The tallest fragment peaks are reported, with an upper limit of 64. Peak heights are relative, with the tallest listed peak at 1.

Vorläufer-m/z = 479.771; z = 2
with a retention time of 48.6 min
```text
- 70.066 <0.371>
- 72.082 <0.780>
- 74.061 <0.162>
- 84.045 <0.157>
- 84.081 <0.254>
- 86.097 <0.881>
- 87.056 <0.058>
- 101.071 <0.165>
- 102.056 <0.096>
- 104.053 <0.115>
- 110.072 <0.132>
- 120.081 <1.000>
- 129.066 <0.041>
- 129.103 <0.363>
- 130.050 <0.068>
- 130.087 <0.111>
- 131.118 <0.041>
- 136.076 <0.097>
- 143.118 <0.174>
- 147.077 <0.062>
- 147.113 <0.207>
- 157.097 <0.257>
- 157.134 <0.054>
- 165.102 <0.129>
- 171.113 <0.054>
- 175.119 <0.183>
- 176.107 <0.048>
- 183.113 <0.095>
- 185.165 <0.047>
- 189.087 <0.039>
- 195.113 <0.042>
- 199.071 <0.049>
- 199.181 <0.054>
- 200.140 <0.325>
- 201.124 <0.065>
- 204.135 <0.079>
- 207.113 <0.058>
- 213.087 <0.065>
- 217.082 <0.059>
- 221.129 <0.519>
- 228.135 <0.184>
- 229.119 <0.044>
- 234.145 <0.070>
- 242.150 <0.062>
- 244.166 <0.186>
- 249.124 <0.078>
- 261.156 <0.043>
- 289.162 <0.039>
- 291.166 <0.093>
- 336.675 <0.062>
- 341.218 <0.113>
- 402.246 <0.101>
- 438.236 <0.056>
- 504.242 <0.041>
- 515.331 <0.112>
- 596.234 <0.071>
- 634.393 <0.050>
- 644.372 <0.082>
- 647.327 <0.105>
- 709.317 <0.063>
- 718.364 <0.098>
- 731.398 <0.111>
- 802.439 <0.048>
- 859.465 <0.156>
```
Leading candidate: VGASEIINR
Confidence: 0.99
Close rivals: -
Molecular formula: C40H71N13O14 | Monoisotopic mass: 957.5243 Da | Explained intensity: 41% | Bonds covered: 8 of 8 | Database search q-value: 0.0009 | Neutral mass: 957.527 Da | Order not shown by the fragments: none
Assignments: 175.12 y1; 289.16 y2; 402.25 y3; 515.33 y4; 644.37 y5; 802.44 y7; 859.47 y8; 157.10 b2; 228.14 b3; 129.10 a2; 200.14 a3; 341.22 IIN internal; 72.08 immonium V; 84.05 immonium E-H2O; 86.10 immonium L/I; 87.06 immonium N; 102.06 immonium E

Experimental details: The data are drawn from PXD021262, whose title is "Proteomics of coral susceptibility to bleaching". The sample: organism: Montipora capitata; material: coral tissue and skeletal matrix. The digest was prepared with trypsin. Acquired on Q Exactive with HCD.